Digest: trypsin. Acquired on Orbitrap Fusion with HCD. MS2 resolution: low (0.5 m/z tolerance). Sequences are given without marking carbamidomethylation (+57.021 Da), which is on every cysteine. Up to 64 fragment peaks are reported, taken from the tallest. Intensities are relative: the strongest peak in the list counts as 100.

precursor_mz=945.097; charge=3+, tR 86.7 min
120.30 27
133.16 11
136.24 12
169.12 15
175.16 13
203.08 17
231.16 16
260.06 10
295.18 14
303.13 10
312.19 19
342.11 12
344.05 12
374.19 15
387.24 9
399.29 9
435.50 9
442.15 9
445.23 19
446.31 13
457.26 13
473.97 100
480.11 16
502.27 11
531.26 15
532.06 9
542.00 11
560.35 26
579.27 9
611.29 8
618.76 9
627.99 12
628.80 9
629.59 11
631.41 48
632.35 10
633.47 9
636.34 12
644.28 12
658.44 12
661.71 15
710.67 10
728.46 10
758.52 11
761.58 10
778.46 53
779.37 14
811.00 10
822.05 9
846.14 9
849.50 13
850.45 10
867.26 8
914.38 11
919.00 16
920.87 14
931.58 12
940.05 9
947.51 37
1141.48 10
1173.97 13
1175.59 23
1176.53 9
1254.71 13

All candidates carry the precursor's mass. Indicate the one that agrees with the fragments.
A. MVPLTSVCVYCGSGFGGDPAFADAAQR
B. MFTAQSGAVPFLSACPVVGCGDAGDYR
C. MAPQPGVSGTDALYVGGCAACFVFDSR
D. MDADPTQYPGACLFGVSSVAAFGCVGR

Choose A, MVPLTSVCVYCGSGFGGDPAFADAAQR. Totals of matched b and y ions: 16 for A, 5 for B, 3 for C and 3 for D.

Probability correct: 99%
Marked peaks: imm. Y 136.24 | y1 175.16 | a2 203.08 | b2 231.16 | y2 303.13 | y3 374.19 | y4 445.23 | y9^2+ 473.97 | y10^2+ 531.26 | y5 560.35 | y6 631.41 | y6 isotope 632.35 | b7 728.46 | y7 778.46 | y7 isotope 779.37 | y8 849.50 | y12 1175.59 | y12 isotope 1176.53